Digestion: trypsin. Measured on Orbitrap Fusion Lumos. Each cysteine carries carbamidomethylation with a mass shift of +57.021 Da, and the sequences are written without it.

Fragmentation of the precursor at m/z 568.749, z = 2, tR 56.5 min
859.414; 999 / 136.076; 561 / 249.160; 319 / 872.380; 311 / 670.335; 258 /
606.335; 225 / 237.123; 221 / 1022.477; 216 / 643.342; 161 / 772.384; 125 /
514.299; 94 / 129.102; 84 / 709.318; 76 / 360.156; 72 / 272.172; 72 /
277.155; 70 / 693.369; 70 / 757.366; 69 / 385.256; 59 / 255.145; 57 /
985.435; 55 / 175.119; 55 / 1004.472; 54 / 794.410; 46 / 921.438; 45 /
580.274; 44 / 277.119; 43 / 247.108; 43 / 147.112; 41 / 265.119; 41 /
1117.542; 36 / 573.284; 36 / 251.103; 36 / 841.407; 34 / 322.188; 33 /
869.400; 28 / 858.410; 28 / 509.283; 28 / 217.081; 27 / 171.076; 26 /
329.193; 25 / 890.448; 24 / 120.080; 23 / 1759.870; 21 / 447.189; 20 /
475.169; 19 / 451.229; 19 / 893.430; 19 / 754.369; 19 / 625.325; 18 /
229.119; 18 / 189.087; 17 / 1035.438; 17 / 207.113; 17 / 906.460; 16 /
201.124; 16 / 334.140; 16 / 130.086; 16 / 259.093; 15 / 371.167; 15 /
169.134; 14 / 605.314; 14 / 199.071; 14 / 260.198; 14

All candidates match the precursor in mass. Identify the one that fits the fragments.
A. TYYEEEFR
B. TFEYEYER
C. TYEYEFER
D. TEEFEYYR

The peptide is TYYEEEFR (A).

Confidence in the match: confident
Fragment annotation:
mz,ion
136.08,immonium Y
872.38,y6
237.12,a2
709.32,y5
175.12,y1
580.27,y4
247.11,b2-H2O
265.12,b2
322.19,y2
120.08,immonium F
451.23,y3
1035.44,y7
Likely interfering peptide: LYSEEELPR, charge 2, m/z 568.28; its peaks: y2 272.17, b2 277.16, y3 385.26, y4 514.30, y5 643.34, y6 772.38, y7 859.41, y8 1022.48